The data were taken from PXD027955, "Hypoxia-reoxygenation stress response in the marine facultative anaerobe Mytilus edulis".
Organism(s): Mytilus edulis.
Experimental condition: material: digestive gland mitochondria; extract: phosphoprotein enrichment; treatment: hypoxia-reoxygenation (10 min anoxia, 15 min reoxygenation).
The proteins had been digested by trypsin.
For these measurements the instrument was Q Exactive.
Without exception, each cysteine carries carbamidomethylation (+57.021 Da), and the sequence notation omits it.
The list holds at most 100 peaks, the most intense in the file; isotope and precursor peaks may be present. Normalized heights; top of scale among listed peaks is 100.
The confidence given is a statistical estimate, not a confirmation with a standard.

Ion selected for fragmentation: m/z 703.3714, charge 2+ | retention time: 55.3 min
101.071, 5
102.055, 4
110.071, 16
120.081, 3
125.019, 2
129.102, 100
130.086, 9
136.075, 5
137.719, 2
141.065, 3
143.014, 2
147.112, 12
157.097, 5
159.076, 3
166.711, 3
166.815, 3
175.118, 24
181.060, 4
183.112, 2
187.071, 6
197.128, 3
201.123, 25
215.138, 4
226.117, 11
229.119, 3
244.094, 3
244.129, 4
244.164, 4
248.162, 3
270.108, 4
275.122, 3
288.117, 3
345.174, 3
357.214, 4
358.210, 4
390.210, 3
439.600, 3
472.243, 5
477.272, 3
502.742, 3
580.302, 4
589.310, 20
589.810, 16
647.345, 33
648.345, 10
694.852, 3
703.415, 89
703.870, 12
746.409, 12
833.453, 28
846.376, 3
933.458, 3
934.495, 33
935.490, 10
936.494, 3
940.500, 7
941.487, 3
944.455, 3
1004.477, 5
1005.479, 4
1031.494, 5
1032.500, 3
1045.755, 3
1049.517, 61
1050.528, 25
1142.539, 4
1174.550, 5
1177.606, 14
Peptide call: DIKDTSVGSLSQR (90%)
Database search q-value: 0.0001
Source protein: PSMD7 (MEDL_22434, A0A8S3RNU0)
Species: Mytilus edulis
Measured neutral mass: 1404.728 Da
Ions assigned: 101.071 is imm(Q), 129.102 is internal VG-CO, 157.097 is internal VG, 175.118 is y1, 201.123 is a2, 229.119 is b2, 244.129 is internal KD, 345.174 is internal KDT, 357.214 is b3, 390.210 is y3, 472.243 is b4, 580.302 is y11-H2O++, 589.310 is y11++, 589.810 is y11++ isotope, 647.345 is y6, 648.345 is y6 isotope, 694.852 is parent-NH3++, 746.409 is y7, 833.453 is y8, 934.495 is y9, 935.490 is y9 isotope, 936.494 is y9 2nd isotope, 1031.494 is y10-H2O, 1032.500 is y10-H2O isotope, 1049.517 is y10, 1050.528 is y10 isotope, 1177.606 is y11